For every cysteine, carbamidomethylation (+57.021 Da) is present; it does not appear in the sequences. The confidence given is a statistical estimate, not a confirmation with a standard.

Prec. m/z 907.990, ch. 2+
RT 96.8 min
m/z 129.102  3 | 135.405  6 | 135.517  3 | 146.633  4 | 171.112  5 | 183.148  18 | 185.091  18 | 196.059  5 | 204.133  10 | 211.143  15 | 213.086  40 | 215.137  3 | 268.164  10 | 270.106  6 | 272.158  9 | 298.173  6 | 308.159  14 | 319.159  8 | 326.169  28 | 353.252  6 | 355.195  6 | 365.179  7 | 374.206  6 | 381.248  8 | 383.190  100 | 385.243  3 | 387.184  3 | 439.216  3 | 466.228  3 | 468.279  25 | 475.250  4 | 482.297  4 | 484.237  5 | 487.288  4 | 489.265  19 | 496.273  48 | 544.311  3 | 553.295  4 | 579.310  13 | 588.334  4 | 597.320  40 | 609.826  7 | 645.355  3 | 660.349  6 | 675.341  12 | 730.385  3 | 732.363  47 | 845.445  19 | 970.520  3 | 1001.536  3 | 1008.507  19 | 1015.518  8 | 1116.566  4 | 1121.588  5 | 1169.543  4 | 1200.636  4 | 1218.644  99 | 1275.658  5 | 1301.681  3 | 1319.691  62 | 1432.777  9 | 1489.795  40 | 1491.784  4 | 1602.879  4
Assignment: DPIGITPLYIGWGLDGK
Confidence: near certain
Modified residues: none | Calculated mass: 1813.9614 Da | Intensity explained: 91% | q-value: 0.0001 | Order not fixed by the main ion series: D1-P2, G13-L14, G16-K17
Interpreted peaks: 204.13 y2 +GK; 319.16 y3 +D; 489.27 y5 +GL; 675.34 y6 +W; 732.36 y7 +G; 845.45 y8 +I; 1008.51 y9 +Y; 1121.59 y10 +L; 1218.64 y11 +P; 609.83 y11 2+; 1319.69 y12 +T; 660.35 y12 2+; 1432.78 y13 +I; 1489.80 y14 +G; 1602.88 y15 +I; 213.09 b2 +DP; 326.17 b3 +I; 383.19 b4 +G; 496.27 b5 +I; 597.32 b6 +T; 970.52 b9 +PLY; 129.10 y1-H2O; 1200.64 y11-H2O; 1301.68 y12-H2O; 308.16 b3-H2O; 365.18 b4-H2O; 579.31 b6-H2O; 185.09 a2; 298.17 a3; 355.20 a4; 468.28 a5; 171.11 int(IG); 183.15 int(PI-CO); 211.14 int(PI); 215.14 int(IT); 268.16 int(PIG); 272.16 int(GIT); 374.21 int(PLY); 381.25 int(PIGI); 385.24 int(IGIT); 475.25 int(TPLY); 482.30 int(PIGIT); 487.29 int(PLYI); 544.31 int(PLYIG); 730.39 int(PLYIGW)

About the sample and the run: The sample was sourced from Marchantia polymorpha. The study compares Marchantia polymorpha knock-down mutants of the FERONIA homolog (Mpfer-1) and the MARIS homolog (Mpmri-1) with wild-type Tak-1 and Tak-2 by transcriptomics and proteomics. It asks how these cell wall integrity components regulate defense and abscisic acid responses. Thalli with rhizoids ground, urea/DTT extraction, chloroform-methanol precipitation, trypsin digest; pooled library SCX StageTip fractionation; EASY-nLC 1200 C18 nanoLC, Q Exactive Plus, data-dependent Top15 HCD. Experimental condition: run type: fraction series; material: thallus with rhizoids; pooled conditions: Tak-1, Tak-2, Mpfer-1, Mpmri-1; extract: strong cation exchange fractionation; fraction: SCX fraction 6. The enzyme used for digestion was trypsin. The fragmentation method was HCD, and the measurements were made on Q Exactive Plus.